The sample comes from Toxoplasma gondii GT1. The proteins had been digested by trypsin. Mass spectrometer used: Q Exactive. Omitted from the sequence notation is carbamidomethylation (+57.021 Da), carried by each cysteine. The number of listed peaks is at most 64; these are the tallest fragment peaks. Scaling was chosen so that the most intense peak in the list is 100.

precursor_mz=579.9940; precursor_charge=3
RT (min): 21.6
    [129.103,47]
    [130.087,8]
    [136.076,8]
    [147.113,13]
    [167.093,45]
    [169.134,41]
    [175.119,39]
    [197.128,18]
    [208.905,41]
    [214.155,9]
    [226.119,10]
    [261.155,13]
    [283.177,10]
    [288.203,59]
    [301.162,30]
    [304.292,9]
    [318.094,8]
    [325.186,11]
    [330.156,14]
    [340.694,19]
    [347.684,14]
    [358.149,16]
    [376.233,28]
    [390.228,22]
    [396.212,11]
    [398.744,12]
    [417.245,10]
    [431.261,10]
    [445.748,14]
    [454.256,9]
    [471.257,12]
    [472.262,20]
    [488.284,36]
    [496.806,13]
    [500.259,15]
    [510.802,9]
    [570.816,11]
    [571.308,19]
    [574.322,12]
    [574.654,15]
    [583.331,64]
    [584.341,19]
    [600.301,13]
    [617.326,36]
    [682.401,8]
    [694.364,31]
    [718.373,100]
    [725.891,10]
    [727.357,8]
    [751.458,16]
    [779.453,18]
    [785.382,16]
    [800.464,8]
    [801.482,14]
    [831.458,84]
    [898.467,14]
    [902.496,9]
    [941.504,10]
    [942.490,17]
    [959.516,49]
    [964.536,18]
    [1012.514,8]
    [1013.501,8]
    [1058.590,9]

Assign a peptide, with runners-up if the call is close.
GSRPGKPVQLTEAEIR
Match confidence: firm, 99%
Could also be: -

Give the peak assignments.
169.134: int. PV-CO | 175.119: y1 | 197.128: int. PV | 283.177: int. PGK | 288.203: y2 | 301.162: b3 | 325.186: int. PVQ | 340.694: b7 2+ | 390.228: b8 2+ | 417.245: y3 | 445.748: b9-NH3 2+ | 454.256: b9 2+ | 471.257: y4-NH3 | 488.284: y4 | 510.802: b10 2+ | 574.322: prec-NH3 3+ | 574.654: prec-NH3 3+ 13C | 583.331: b6 | 600.301: y5-NH3 | 617.326: y5 | 718.373: y6 | 725.891: b14 2+ | 751.458: a8 | 779.453: b8 | 831.458: y7 | 941.504: y8-H2O | 942.490: y8-NH3 | 959.516: y8 | 1058.590: y9